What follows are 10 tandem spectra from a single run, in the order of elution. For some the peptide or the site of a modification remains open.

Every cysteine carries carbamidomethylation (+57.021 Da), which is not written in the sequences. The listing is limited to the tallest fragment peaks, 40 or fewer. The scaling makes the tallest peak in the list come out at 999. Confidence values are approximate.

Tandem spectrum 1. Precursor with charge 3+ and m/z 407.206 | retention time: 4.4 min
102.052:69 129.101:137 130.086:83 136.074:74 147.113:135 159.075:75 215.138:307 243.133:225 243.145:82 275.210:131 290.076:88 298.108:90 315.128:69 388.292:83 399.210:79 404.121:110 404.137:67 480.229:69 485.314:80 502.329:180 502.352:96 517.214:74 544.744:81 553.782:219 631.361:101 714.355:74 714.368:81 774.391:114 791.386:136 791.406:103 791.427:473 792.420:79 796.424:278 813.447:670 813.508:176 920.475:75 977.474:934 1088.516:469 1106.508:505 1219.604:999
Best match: IEGECENLKK
Confidence in the match: 0.98
PTMs: only the fixed ones; Explained intensity: 58%; Cleavages seen: 7 of 9
Peak labels: [(1219.604, "p"), (977.474, "y8"), (1106.508, "y9"), (1088.516, "y9-H2O"), (215.138, "a2"), (243.133, "b2"), (502.329, "y4"), (129.101, "y1-H2O"), (147.113, "y1"), (275.210, "y2"), (774.391, "y6-NH3"), (404.121, "int CEN"), (791.406, "y6"), (130.086, "y1-NH3"), (388.292, "y3"), (485.314, "y4-NH3"), (480.229, "y8-H2O 2+")]

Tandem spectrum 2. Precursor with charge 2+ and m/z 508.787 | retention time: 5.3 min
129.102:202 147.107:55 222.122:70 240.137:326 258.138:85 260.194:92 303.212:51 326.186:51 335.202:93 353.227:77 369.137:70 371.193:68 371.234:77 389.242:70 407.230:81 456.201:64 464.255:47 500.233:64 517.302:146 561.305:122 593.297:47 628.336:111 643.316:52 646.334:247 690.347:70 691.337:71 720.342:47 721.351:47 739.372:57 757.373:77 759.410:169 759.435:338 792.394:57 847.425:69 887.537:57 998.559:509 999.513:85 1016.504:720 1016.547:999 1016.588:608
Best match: EKIEQELK
Confidence in the match: 0.95
PTMs: none; Explained intensity: 27%; Cleavages seen: 6 of 7
Peak labels: [(759.435, "y6"), (240.137, "b2-H2O"), (646.334, "y5"), (517.302, "y4"), (628.336, "b5"), (260.194, "y2"), (353.227, "b3-H2O"), (371.234, "b3"), (757.373, "b6"), (389.242, "y3"), (371.193, "int IEQ"), (739.372, "b6-H2O"), (887.537, "y7")]

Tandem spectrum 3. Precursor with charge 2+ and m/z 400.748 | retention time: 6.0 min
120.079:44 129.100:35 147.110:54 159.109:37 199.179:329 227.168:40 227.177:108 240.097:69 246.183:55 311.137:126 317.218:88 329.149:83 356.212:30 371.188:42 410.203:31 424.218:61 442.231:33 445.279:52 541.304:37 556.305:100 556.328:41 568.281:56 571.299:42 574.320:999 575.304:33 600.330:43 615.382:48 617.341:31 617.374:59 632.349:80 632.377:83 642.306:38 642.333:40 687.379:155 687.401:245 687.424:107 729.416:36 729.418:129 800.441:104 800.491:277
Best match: IIEQLGK
Confidence in the match: 0.60
Other possibilities: LIAENIK [0.15]
More than one sequence is compatible with the scan.
Peak labels, assuming the first: [(574.320, "y5"), (199.179, "a2"), (800.491, "p"), (687.401, "y6"), (227.177, "b2"), (556.305, "y5-H2O"), (317.218, "y3"), (147.110, "y1"), (445.279, "y4"), (356.212, "b3")]

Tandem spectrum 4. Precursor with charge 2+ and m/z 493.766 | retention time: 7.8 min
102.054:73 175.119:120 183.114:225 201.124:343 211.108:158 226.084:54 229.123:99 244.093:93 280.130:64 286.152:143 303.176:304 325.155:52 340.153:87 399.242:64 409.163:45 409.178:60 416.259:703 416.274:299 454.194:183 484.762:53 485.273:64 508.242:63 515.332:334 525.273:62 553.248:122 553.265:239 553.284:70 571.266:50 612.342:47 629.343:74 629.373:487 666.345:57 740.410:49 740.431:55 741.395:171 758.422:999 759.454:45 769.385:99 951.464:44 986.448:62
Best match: EVENVLQR
Confidence in the match: 0.99
PTMs: none; Explained intensity: 75%; Cleavages seen: 6 of 7
Peak labels: [(758.422, "y6"), (416.259, "y3"), (629.373, "y5"), (201.124, "a2"), (515.332, "y4"), (303.176, "y2"), (553.265, "b5-H2O"), (454.194, "b4-H2O"), (741.395, "y6-NH3"), (211.108, "b2-H2O"), (286.152, "y2-NH3"), (175.119, "y1"), (244.093, "int EN"), (340.153, "b3-H2O"), (102.054, "a1"), (399.242, "y3-NH3"), (666.345, "b6-H2O"), (226.084, "int EN-H2O"), (484.762, "p-H2O 2+"), (571.266, "b5"), (740.410, "y6-H2O"), (612.342, "y5-NH3")]

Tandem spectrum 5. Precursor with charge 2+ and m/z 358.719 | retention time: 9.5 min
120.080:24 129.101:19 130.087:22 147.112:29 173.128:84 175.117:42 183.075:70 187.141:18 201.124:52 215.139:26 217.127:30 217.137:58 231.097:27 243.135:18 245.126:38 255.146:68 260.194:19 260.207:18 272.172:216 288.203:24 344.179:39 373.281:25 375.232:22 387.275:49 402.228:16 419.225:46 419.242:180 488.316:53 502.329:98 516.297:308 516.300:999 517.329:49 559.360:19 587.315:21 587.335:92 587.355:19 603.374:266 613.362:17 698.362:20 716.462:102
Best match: not identified

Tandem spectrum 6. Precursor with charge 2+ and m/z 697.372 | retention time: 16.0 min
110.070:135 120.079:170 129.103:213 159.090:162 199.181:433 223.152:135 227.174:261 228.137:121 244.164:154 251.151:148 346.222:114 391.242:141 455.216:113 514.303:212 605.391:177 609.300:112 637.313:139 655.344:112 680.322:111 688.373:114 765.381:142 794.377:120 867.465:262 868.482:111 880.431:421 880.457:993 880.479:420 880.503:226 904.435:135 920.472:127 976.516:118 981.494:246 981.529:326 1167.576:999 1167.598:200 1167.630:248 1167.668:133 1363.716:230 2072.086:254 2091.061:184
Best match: IIWTPQTYFPK
Confidence in the match: 0.65
Peak labels: [(1167.576, "y9"), (880.457, "y7"), (199.181, "a2"), (227.174, "b2"), (981.494, "y8"), (514.303, "b4"), (120.079, "imm(F)"), (159.090, "imm(W)"), (244.164, "y2"), (765.381, "y6-H2O"), (688.373, "p-H2O 2+"), (655.344, "y5")]

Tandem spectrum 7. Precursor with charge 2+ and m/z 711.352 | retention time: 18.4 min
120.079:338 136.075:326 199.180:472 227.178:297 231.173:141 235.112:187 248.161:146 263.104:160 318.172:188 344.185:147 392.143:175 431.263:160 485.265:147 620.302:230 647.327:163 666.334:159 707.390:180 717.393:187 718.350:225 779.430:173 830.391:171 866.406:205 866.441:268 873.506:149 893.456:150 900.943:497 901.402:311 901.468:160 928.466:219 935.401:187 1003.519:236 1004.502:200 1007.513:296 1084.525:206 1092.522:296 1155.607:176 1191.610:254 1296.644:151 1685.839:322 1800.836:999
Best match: no peptide assigned

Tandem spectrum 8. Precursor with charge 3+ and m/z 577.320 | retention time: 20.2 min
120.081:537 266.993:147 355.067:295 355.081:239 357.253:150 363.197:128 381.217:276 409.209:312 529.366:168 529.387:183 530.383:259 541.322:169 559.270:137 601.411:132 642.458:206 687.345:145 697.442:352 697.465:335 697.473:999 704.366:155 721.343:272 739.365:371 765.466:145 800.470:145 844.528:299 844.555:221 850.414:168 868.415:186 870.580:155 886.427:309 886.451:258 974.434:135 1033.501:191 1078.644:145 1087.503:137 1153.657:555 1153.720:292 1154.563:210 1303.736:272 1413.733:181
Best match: EPSLPQSFFPAIGVLK
Confidence in the match: 0.65
Peak labels: [(120.081, "imm(F)"), (739.365, "b7"), (697.465, "y7"), (409.209, "b4-H2O"), (886.427, "b8"), (844.528, "y8"), (721.343, "b7-H2O"), (1303.736, "y12"), (1033.501, "b9"), (868.415, "b8-H2O"), (529.366, "y5"), (1078.644, "y10")]

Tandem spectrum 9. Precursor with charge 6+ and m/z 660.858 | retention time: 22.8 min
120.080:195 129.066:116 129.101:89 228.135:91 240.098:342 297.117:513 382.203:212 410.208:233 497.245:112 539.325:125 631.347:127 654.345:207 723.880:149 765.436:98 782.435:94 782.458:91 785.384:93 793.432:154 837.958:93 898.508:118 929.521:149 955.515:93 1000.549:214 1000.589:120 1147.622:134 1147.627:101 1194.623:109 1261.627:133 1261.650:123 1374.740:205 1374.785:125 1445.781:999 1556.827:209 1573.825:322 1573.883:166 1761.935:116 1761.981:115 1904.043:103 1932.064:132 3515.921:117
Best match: unidentified

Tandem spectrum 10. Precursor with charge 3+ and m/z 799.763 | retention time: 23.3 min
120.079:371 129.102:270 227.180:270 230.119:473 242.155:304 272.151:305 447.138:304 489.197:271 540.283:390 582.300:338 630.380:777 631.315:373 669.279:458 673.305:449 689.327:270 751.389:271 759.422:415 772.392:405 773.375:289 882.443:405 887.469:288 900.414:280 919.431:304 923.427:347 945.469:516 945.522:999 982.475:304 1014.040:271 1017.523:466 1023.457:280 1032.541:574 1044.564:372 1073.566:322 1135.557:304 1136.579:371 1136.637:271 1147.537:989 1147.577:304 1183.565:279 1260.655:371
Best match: unidentified

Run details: Derived from Strongyloides stercoralis. The study characterises the proteome of Strongyloides stercoralis infective third-stage larvae (iL3) cultured from the stool of an infected person. Identified proteins were annotated by GO and InterPro terms and screened for low homology and predicted B-cell epitopes to propose serodiagnostic candidates. There is no comparison between conditions. Sample conditions: material: infective third-stage larvae (iL3); time: 3 days agar plate culture; extract: RapiGest SF in TEAB lysate, tryptic digest. Proteolysis was carried out with trypsin. The spectra were recorded on TripleTOF 5600.